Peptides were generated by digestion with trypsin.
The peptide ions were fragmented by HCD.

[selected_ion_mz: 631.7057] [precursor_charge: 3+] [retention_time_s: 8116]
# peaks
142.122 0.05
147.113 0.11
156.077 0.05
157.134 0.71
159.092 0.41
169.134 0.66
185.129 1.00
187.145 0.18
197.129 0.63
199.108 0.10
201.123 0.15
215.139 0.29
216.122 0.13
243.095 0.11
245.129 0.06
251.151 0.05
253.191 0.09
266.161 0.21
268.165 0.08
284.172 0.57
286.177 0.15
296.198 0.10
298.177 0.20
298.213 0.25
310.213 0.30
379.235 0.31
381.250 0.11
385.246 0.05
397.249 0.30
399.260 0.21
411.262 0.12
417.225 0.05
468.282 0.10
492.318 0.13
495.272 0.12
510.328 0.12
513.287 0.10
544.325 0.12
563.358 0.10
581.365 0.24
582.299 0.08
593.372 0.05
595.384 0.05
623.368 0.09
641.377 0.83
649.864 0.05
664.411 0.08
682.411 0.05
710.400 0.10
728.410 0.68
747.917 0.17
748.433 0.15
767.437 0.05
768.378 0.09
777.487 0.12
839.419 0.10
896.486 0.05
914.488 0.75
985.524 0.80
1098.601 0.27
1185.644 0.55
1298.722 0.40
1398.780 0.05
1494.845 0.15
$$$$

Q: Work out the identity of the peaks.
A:
  147.113 y1 +K
  284.172 y2 +H
  544.325 y4 +FL
  641.377 y5 +P
  728.410 y6 +S
  914.488 y7 +W
  985.524 y8 +A
  1098.601 y9 +L
  1185.644 y10 +S
  1298.722 y11 +L
  649.864 y11²⁺
  1494.845 y13 +PV
  185.129 b2 +LA
  298.213 b3 +L
  399.260 b4 +T
  595.384 b6 +PV
  266.161 y2-H2O
  710.400 y6-H2O
  896.486 y7-H2O
  381.250 b4-H2O
  777.487 b8-H2O
  157.134 a2
  169.134 internal-PV-CO
  187.145 internal-LT-CO
  197.129 internal-PV
  199.108 internal-TP
  201.123 internal-LS
  215.139 internal-LT
  245.129 internal-PF
  251.151 internal-LH
  268.165 internal-ALT-H2O
  286.177 internal-ALT
  298.177 internal-TPV
  310.213 internal-PVL
  385.246 internal-LSLA
  411.262 internal-LTPV
  495.272 internal-PFLH
  510.328 internal-PVLSL
  581.365 internal-PVLSLA
  159.092 imm(W)

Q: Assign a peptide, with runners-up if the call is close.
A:
- LALTPVLSLAWSPFLHK, 99%

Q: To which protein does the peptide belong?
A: Alpha/beta hydrolase (B9G79_16330, A0A1Z3NC16, Bdellovibrio bacteriovorus), residues 158 to 174.